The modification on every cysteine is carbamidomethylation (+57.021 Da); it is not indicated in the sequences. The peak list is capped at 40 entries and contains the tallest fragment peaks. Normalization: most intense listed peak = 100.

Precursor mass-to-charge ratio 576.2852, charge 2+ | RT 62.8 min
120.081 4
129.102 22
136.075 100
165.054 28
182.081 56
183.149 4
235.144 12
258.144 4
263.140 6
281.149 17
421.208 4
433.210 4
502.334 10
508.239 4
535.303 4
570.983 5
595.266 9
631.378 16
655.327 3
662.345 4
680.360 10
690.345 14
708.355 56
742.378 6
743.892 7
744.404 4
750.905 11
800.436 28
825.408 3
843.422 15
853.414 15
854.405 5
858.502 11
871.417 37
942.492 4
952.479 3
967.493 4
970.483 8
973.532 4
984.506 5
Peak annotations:
- y1 +Y, 182.081
- y2 +V, 281.149
- b2 +KE, 258.144
- b4 +SY, 508.239
- b5 +S, 595.266
- b6 +I, 708.355
- b7 +Y, 871.417
- b8 +V, 970.483
- y2-H2O, 263.140
- b6-H2O, 690.345
- b7-H2O, 853.414
- b8-H2O, 952.479
- a6, 680.360
- a7, 843.422
- a8, 942.492
- Y immonium, 136.075
Match: KESYSIYVY
Confidence: secure
Modified residues: none; Formula: C55H78N10O17; Calculated monoisotopic mass: 1150.5546 Da; Matched intensity: 63%; Cleavages seen: 6 of 8; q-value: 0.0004; Measured neutral mass: 1150.556 Da; Stretches of unproven order: K1-E2, S3-Y4
Apparently also in the isolation window: KVEREIDGGLETLRL (3+, m/z 576.66): y4 502.334, y5 631.378, y8 858.502, y9 973.532, b9 984.506

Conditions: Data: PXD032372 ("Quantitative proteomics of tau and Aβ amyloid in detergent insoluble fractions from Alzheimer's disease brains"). This one is from Homo sapiens. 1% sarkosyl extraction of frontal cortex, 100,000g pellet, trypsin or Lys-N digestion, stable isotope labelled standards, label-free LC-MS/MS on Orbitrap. The sample: material: frontal cortex; clinical group: Alzheimer's disease. Digest: Lys-N. Data were collected with HCD fragmentation on Orbitrap Eclipse.